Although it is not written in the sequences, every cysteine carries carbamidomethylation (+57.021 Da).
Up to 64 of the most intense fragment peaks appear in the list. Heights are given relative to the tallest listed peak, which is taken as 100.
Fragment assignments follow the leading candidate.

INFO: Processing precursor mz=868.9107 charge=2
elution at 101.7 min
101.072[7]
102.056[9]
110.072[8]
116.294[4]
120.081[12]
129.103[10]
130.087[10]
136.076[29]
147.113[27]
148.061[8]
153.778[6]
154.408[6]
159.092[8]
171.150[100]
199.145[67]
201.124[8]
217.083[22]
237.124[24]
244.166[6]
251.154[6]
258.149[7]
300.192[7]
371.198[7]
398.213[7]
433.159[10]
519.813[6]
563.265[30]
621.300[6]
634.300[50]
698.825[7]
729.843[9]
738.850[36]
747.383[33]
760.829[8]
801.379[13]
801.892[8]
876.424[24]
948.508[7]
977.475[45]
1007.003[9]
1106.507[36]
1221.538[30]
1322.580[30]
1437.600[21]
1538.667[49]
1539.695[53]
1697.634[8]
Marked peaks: y1 148.061, y4 563.265, y5 634.300, y6 747.383, y7 876.424, y8 977.475, y9 1106.507, y10 1221.538, y11 1322.580, y12 1437.600, y13 1538.667, b2 199.145, b3 300.192, b13++ 729.843, y13-H2O++ 760.829, a2 171.150, internal VT 201.124, internal TD 217.083, internal TDTD 433.159, imm Q 101.072, imm E 102.056
Candidate: VVTDTDETELARQME 99%
Error: +7.7 ppm | Share of listed intensity explained: 65% | From protein: Eukaryotic translation initiation factor 2 subunit 1 (EIF2S1, P05198) | Residues: 277-291 | Order not shown by the fragments: R12-Q13

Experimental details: The biological source of the sample is Homo sapiens. Conditions of this sample: method: Q Exactive, LC-MS/MS. The data were collected using HCD fragmentation.